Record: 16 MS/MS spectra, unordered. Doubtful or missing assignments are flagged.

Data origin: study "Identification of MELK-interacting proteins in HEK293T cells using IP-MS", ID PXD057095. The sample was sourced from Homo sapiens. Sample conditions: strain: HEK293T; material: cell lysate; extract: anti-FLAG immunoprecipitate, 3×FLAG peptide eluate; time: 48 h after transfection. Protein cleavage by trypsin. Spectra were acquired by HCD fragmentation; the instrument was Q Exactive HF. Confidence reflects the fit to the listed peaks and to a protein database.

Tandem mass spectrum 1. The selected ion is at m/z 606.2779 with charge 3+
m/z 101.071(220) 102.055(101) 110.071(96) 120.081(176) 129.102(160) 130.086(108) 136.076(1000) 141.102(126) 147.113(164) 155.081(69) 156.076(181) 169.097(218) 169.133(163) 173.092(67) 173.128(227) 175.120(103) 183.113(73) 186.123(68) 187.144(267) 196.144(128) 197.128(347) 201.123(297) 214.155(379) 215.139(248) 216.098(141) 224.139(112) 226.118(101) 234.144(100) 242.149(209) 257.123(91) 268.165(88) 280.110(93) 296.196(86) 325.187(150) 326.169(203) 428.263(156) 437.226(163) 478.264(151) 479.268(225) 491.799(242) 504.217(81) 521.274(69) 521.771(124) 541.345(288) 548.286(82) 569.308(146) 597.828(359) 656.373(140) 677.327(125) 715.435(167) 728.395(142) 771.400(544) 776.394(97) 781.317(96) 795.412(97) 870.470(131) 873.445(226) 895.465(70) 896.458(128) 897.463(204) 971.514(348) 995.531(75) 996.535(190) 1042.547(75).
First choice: IM(ox)QDYNYPVEWQSK
Match confidence: 95%
Mass error: -1.1 ppm; Intensity explained: 31%; Bond coverage: 8 of 13; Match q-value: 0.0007; Order not shown by the fragments: I1-D4, Y5-N6, W11-Q12
Marked peaks:
101.071	imm Q
102.055	imm E
129.102	y1-H2O
130.086	y1-NH3
136.076	imm Y
147.113	y1
173.092	y3-NH3++
197.128	b2-CH4SO
234.144	y2
325.187	b3-CH4SO
326.169	PVE internal
437.226	y7++
504.217	b4
548.286	y4
677.327	y5
776.394	y6
781.317	b6
873.445	y7

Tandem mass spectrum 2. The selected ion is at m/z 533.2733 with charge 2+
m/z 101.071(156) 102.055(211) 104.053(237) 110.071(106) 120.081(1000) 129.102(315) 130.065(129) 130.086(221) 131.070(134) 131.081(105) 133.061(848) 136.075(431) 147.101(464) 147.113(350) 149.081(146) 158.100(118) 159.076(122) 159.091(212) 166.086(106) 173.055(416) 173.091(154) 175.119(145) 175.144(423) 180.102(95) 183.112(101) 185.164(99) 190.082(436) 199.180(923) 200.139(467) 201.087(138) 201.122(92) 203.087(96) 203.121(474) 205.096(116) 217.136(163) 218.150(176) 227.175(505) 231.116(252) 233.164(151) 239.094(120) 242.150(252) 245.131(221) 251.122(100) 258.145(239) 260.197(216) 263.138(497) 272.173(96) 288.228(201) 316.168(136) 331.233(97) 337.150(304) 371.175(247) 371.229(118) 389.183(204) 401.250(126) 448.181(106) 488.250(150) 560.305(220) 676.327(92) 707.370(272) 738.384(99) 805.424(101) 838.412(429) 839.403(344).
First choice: MVSAVLQFGN
Match confidence: 99%
Mass error: -0.4 ppm; Intensity explained: 33%; Bond coverage: 6 of 9; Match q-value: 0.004; Order not shown by the fragments: M1-V2, S3-A4, L6-Q7
Marked peaks:
101.071	imm Q
104.053	imm M
120.081	imm F
133.061	y1
173.055	y2-NH3
190.082	y2
203.121	a2
231.116	b2
258.145	VSA internal
337.150	y3
371.175	b4-H2O
371.229	SAVL internal
389.183	b4
448.181	y4-NH3
488.250	b5

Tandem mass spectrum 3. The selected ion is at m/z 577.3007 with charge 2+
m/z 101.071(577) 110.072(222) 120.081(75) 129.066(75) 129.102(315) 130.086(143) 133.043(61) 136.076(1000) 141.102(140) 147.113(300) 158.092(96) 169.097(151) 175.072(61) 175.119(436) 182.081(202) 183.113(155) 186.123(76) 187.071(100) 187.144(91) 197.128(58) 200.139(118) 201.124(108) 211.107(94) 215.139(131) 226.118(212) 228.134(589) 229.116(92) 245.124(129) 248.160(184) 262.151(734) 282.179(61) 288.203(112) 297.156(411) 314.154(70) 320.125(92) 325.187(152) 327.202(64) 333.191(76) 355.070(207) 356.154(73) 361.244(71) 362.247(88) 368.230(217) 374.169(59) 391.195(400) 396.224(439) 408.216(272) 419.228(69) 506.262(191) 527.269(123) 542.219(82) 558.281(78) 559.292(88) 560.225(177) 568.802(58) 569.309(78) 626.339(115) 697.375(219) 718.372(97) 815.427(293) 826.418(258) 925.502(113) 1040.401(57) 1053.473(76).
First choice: LNVEAVNTHR with an M+1 precursor
Match confidence: 55%
Alternative assignments: LN(deam)VEAVNTHR - 15%
Either deamidation, or the instrument picked a heavier isotope.
Marked peaks (best match):
110.072	imm H
158.092	y1-NH3
175.119	y1
200.139	a2
211.107	b2-NH3
228.134	b2
327.202	b3
527.269	y4
697.375	y6
826.418	y7

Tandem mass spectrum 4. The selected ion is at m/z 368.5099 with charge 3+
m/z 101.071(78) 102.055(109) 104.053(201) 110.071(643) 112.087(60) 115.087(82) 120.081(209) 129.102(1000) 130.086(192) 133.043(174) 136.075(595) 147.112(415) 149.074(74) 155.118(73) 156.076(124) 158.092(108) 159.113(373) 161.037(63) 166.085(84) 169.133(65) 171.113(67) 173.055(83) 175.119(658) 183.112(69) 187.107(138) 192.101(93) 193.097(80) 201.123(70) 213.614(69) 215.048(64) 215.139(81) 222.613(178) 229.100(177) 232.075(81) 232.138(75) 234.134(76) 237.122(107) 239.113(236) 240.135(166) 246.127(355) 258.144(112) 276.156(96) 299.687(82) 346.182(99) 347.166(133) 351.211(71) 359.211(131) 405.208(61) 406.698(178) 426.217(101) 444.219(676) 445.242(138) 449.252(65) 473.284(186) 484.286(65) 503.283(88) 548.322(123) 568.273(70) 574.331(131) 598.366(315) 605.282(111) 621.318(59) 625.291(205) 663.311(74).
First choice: C(cam)LEEKPGDR
Match confidence: 40%
Marked peaks:
102.055	imm E
112.087	imm R-NH3
133.043	a1
158.092	y1-NH3
175.119	y1
222.613	y4++
246.127	a2
347.166	y3
406.698	y7-H2O++
426.217	y4-H2O
444.219	y4

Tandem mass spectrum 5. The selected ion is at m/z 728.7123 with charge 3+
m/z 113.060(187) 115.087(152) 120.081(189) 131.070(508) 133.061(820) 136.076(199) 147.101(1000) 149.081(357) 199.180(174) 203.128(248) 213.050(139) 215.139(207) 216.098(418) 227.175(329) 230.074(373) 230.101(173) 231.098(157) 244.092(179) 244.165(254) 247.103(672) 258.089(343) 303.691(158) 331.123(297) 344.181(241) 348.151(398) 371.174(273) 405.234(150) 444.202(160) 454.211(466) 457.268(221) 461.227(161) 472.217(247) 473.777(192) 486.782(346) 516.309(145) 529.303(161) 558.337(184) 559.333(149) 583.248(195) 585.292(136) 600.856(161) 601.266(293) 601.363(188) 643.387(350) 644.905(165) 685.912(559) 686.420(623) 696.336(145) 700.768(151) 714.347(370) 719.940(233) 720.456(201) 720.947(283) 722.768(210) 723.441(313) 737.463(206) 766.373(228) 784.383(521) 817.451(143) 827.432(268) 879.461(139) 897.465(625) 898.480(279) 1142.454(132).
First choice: IGEGLDQALPC(cam)LTELILTNN
Match confidence: 90%
Mass error: +0.3 ppm; Intensity explained: 32%; Bond coverage: 6 of 19; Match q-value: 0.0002; Order not shown by the fragments: I1-D6, Q7-A8, P10-L17
Marked peaks:
133.061	y1
230.074	y2-NH3
244.092	GEG internal
247.103	y2
331.123	y3-NH3
344.181	LTE internal
348.151	y3
371.174	LPC(cam) internal
457.268	LTEL internal
585.292	b6
601.266	PC(cam)LTE internal
714.347	PC(cam)LTEL internal
766.373	b8-H2O
784.383	b8
879.461	b9-H2O
897.465	b9

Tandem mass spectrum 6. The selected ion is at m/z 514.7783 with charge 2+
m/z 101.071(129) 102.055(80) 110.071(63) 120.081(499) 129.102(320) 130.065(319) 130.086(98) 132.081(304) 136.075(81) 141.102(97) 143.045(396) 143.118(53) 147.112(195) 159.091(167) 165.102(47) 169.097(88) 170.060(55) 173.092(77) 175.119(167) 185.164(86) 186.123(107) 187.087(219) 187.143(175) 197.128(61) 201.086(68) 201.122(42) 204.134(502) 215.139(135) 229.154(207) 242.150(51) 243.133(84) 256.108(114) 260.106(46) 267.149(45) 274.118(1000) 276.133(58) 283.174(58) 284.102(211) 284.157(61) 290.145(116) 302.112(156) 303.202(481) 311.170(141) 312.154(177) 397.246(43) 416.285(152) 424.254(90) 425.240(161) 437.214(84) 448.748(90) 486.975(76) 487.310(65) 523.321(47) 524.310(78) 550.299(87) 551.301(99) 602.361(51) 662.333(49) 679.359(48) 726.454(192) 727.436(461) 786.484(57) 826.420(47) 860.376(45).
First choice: DWN(-nh3)TLIVGK
Match confidence: 40%
Marked peaks:
129.102	y1-H2O
130.086	y1-NH3
147.112	y1
159.091	imm W
186.123	y2-H2O
204.134	y2
274.118	a2
284.102	b2-H2O
302.112	b2
303.202	y3
312.154	N(-nh3)TL internal
416.285	y4
425.240	N(-nh3)TLI internal
448.748	y8-NH3++
727.436	y7

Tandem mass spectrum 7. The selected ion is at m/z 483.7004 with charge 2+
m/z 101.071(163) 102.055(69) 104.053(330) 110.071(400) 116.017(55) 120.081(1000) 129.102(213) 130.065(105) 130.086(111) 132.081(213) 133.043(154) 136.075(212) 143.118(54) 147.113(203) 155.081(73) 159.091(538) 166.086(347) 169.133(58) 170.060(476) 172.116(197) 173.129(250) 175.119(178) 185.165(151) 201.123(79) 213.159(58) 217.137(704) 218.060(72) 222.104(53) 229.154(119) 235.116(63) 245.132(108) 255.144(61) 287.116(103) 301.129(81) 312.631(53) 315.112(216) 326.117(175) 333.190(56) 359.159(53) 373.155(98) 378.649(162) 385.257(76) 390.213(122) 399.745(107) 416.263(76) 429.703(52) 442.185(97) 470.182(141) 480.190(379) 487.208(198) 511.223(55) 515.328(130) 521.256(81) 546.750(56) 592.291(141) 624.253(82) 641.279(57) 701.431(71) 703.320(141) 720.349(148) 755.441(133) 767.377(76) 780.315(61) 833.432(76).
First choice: WYHPGC(cam)F
Match confidence: 30%
Marked peaks:
110.071	imm H
120.081	imm F
133.043	imm C(cam)
136.075	imm Y
159.091	imm W
166.086	y1
315.112	PGC(cam) internal
326.117	y2
480.190	y4
487.208	b3
641.279	b5
780.315	y6

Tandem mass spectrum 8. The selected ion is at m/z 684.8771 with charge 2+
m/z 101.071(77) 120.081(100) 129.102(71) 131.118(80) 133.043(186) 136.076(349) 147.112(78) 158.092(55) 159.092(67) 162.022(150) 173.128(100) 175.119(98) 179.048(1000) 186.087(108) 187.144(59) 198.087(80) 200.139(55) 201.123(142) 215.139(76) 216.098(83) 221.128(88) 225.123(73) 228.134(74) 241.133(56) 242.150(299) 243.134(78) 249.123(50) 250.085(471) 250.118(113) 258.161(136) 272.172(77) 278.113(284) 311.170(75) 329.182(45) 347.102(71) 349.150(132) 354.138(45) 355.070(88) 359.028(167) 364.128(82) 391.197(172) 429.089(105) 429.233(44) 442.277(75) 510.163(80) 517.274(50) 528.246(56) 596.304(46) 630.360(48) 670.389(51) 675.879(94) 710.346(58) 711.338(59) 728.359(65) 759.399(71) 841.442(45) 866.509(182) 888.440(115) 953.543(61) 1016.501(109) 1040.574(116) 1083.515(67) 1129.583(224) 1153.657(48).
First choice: QSISSPVLDAVPR
Match confidence: 99%
Mass error: -0.9 ppm; Intensity explained: 16%; Bond coverage: 8 of 12; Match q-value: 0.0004; Order not shown by the fragments: Q1-S2, P6-V7, L8-D9, A10-V11
Marked peaks:
101.071	a1
158.092	y1-NH3
175.119	y1
198.087	b2-H2O
216.098	b2
272.172	y2
311.170	b3-H2O
329.182	b3
442.277	y4
670.389	y6
675.879	parent-H2O++
866.509	y8
953.543	y9
1040.574	y10
1153.657	y11

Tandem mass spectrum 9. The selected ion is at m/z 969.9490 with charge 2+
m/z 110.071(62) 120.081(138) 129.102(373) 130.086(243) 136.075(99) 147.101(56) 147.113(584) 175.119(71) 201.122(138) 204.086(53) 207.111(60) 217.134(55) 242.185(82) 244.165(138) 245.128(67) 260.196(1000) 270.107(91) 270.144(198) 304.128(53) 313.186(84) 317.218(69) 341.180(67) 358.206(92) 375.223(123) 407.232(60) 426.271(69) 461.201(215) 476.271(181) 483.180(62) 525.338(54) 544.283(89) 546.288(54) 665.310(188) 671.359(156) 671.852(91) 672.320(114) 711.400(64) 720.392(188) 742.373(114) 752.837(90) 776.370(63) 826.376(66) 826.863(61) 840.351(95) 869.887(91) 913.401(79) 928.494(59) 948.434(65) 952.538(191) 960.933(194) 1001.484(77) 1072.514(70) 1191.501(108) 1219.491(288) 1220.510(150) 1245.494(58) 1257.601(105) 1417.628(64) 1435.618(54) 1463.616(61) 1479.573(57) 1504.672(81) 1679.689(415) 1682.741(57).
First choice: unidentified

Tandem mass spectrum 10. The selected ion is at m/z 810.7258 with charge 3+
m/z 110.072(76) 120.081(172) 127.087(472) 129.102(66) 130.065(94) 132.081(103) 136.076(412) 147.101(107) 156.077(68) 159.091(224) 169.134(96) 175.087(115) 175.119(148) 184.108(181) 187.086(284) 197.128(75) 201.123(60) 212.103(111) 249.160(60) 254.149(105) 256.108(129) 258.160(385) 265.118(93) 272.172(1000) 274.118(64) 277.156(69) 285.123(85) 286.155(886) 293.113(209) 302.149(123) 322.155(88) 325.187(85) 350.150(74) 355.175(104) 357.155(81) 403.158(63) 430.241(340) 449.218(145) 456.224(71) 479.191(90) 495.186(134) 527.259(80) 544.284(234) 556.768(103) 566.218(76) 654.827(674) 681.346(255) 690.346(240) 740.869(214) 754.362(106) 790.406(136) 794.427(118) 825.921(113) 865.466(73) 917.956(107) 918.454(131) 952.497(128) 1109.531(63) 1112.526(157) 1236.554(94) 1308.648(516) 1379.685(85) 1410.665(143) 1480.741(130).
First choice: VWYEW(ox)AVTAPVC(cam)SAIHNPTGR
Match confidence: 65%
Alternative assignments: VW(ox)YEWAVTAPVC(cam)SAIHNPTGR - 5%
Positional isomers that this scan does not fully resolve.
Marked peaks (best match):
110.072	imm H
136.076	imm Y
159.091	imm W
169.134	PV-CO internal
175.119	y1
184.108	NP-CO internal
197.128	PV internal
201.123	VT internal
212.103	NP internal
258.160	a2
265.118	YE-CO internal
274.118	W(ox)A internal
286.155	b2
293.113	YE internal
322.155	WY-CO internal
350.150	WY internal
430.241	y4
449.218	b3
479.191	WYE internal
495.186	YEW(ox) internal
527.259	y5-NH3
544.284	y5
556.768	y10++
654.827	y12++
681.346	y6
690.346	y13++
740.869	y14++
790.406	y15++
794.427	y7
825.921	y16++
865.466	y8
917.956	y17-H2O++
918.454	y17-NH3++
952.497	y9
1112.526	y10
1308.648	y12
1379.685	y13
1480.741	y14

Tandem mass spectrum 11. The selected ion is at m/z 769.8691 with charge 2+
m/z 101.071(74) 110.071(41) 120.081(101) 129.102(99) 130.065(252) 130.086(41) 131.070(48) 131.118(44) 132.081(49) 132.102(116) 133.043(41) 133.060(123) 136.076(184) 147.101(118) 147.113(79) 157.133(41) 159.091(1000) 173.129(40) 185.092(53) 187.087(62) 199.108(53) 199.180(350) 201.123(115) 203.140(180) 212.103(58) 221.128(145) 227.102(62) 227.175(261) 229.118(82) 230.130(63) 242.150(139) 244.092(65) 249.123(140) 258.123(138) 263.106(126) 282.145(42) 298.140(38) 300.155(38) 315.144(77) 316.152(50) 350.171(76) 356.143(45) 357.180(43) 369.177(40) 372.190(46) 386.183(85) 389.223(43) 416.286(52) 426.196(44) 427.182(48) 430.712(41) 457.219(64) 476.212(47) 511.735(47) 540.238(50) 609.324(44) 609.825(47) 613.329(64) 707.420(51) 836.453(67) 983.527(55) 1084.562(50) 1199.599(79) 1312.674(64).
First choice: IQDSLYC(cam)AAGAWAL
Match confidence: 70%
Marked peaks:
101.071	imm Q
132.102	y1
133.043	imm C(cam)
136.076	imm Y
159.091	imm W
203.140	y2
242.150	b2
298.140	DSL-H2O internal
315.144	GAW internal
316.152	DSL internal
357.180	b3
386.183	AGAW internal
389.223	y3
426.196	b4-H2O
427.182	b4-NH3

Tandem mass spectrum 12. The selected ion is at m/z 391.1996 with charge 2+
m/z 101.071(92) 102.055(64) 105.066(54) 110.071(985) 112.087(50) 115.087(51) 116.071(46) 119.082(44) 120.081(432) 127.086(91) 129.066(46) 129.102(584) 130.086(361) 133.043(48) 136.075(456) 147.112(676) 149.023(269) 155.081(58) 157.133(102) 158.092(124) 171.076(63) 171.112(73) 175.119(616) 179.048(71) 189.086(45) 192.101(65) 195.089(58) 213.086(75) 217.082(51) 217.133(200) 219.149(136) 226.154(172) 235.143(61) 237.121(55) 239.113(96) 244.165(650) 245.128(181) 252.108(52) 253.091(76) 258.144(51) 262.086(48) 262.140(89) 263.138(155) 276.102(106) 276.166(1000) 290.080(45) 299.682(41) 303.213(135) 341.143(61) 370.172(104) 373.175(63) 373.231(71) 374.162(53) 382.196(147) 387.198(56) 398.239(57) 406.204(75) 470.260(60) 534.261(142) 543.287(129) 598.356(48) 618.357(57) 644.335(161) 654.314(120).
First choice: HNMPGPK with an M+1 precursor
Match confidence: 90%
Intensity explained: 34%; Bond coverage: 4 of 6; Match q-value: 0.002; Order not shown by the fragments: H1-N2, P4-G5
Marked peaks:
110.071	imm H
129.102	y1-H2O
130.086	y1-NH3
147.112	y1
226.154	y2-H2O
244.165	y2
252.108	b2
398.239	y4

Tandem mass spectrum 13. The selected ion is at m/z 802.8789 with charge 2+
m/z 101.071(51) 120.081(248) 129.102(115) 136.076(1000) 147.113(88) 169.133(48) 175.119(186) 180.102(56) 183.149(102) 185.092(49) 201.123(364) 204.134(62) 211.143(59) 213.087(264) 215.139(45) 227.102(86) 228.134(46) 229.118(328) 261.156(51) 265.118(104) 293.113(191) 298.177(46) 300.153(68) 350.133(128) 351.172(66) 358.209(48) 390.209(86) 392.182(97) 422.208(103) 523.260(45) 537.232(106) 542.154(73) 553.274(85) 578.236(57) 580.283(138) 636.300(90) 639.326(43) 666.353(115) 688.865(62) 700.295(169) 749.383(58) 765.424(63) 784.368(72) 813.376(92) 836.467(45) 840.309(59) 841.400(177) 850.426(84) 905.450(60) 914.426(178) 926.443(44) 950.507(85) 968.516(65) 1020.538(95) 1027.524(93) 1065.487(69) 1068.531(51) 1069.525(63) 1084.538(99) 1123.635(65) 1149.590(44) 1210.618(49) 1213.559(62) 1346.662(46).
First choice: C(pyrocam)ADPDLNAVLYTNR
Match confidence: 35%
Marked peaks:
136.076	imm Y
175.119	y1
390.209	y3
542.154	b5
553.274	y4
666.353	y5
765.424	y6
836.467	y7
840.309	b8
950.507	y8

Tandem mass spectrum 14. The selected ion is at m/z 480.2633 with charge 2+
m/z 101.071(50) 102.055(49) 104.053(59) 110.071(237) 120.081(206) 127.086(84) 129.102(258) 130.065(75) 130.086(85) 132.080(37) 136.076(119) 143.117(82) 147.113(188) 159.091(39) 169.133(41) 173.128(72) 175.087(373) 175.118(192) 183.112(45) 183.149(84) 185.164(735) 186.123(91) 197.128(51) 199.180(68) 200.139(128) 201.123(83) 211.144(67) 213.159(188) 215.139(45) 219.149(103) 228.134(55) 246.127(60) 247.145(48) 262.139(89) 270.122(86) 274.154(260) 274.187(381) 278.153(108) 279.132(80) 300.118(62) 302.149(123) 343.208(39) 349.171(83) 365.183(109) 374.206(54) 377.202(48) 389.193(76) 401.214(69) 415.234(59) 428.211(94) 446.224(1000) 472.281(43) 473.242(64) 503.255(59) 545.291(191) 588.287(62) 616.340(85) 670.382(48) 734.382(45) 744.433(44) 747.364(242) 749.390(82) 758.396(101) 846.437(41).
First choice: LVW(ox)VPSDK
Match confidence: 90%
Mass error: -0.3 ppm; Intensity explained: 43%; Bond coverage: 7 of 7; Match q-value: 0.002; Order not shown by the fragments: none
Marked peaks:
129.102	y1-H2O
130.086	y1-NH3
147.113	y1
159.091	imm W
185.164	a2
213.159	b2
262.139	y2
300.118	PSD internal
349.171	y3
365.183	y6-H2O++
415.234	b3
428.211	y4-H2O
446.224	y4
545.291	y5
747.364	y6
846.437	y7

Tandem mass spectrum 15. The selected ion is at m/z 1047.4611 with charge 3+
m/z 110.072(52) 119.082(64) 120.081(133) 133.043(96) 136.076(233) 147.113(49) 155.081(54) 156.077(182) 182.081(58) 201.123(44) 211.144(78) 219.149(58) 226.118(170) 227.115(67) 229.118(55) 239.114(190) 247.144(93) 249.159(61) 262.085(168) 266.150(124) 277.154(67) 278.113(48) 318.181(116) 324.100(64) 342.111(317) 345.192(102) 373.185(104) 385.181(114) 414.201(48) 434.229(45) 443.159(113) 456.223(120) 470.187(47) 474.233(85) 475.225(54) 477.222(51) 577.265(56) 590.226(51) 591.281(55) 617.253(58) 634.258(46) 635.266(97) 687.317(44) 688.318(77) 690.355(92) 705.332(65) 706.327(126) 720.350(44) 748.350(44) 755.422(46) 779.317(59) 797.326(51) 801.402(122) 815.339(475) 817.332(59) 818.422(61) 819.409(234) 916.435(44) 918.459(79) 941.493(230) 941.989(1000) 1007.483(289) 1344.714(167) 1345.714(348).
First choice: IYEGQVEVTGDEYNVESIDGQPGAFTC(cam)Y
Match confidence: 90%
Mass error: +0.3 ppm; Intensity explained: 30%; Bond coverage: 8 of 27; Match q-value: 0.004; Order not shown by the fragments: I1-Y2, E3-Q5, V6-V8, T9-Q21, P22-A24
Marked peaks:
120.081	imm F
133.043	imm C(cam)
136.076	imm Y
182.081	y1
226.118	PGA internal
249.159	a2
277.154	b2
324.100	y2-H2O
342.111	y2
373.185	PGAF internal
414.201	EGQV internal
443.159	y3
474.233	PGAFT internal
590.226	y4
591.281	b5
797.326	y7-H2O
815.339	y7
918.459	b8

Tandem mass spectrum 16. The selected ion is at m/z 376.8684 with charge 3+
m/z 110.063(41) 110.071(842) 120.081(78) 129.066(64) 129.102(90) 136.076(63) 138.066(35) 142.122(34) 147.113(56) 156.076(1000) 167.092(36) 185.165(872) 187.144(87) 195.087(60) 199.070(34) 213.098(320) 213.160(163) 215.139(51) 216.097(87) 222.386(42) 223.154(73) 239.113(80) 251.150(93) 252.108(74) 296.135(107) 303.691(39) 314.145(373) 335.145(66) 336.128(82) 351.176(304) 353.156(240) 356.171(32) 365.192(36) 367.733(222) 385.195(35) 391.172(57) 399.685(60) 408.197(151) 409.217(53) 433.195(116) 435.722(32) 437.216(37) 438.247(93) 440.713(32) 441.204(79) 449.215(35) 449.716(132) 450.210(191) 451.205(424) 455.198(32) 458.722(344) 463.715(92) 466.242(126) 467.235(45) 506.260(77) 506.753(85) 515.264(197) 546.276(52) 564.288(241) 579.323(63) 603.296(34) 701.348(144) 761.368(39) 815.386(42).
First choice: VLTNHIHTGH
Match confidence: 99%
Mass error: -0.2 ppm; Intensity explained: 82%; Bond coverage: 9 of 9; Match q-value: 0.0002; Order not shown by the fragments: none
Marked peaks:
110.071	imm H
138.066	y1-H2O
156.076	y1
185.165	a2
187.144	LT-CO internal
195.087	y2-H2O
213.098	y2
213.160	b2
215.139	LT internal
216.097	TN internal
223.154	HI-CO internal
239.113	HT internal
251.150	HI internal
252.108	NH internal
296.135	y3-H2O
314.145	y3
335.145	TNH-H2O internal
351.176	y6++
353.156	TNH internal
365.192	NHI internal
399.685	y7-NH3++
408.197	y7++
409.217	IHTG internal
433.195	y4-H2O
449.716	y8-H2O++
450.210	y8-NH3++
451.205	y4
458.722	y8++
466.242	LTNH internal
506.260	y9-H2O++
506.753	y9-NH3++
515.264	y9++
546.276	y5-H2O
564.288	y5
701.348	y6
815.386	y7